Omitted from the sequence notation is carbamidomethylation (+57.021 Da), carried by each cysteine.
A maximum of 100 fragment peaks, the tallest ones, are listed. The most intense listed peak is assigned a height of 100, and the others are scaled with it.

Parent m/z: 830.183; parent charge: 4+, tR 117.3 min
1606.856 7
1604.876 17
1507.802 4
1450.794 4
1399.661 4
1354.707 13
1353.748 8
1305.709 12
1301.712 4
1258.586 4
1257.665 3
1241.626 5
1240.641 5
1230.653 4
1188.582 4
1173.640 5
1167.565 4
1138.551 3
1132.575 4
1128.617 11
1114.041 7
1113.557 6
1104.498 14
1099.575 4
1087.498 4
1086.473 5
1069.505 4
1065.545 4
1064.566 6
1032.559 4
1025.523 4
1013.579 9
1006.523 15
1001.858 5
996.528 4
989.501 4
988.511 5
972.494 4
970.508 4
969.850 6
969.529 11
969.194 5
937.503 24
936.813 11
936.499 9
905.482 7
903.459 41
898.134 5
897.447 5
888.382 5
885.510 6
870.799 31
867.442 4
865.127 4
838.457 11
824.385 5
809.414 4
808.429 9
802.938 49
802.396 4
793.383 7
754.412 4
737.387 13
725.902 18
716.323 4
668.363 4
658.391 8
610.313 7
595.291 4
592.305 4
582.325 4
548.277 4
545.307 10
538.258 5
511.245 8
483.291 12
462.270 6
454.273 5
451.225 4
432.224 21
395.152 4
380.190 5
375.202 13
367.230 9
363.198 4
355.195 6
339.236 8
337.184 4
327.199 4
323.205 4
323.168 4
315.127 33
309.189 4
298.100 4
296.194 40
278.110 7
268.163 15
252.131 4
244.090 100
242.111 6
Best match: DQAPVVPGSLKGQS[Phospho]PTAPGPPKDQGAVLLGPMK
Match confidence: probable
Mods: phosphorylation on S14
Share of listed intensity explained: 64%
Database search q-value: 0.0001
Source protein: Microtubule-associated protein 6 (Map6, Q63560)
Residues: 668-700
Fragment ions:
  242.111 internal PGS
  244.090 b2
  252.131 internal PGP
  268.163 internal APV
  296.194 internal PVV
  298.100 b3-NH3
  315.127 b3
  323.168 internal APGP
  323.205 internal PPK
  355.195 internal PGSL
  367.230 internal APVV
  375.202 y3
  395.152 b4-NH3
  432.224 y4
  483.291 internal PGSLK
  511.245 b5
  545.307 y5
  592.305 b6-H2O
  610.313 b6
  658.391 y6
  668.363 y13-H2O++
  725.902 y14++
  754.412 y15++
  802.938 y16++
  808.429 b17-H3PO4++
  838.457 y17++
  885.510 y9
  903.459 y27+++
  937.503 y19++
  996.528 y10-NH3
  1001.858 y30+++
  1013.579 y10
  1025.523 y31+++
  1064.566 y22-H3PO4++
  1113.557 y22++
  1128.617 y11
  1132.575 b12-NH3
  1305.709 y27-H3PO4++
  1353.748 y13
  1354.707 y27++
  1450.794 y14
  1507.802 y15
  1604.876 y16

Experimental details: The study covers Macaca mulatta and Rattus norvegicus. The digest was prepared with trypsin. Mass spectrometer used: Q Exactive.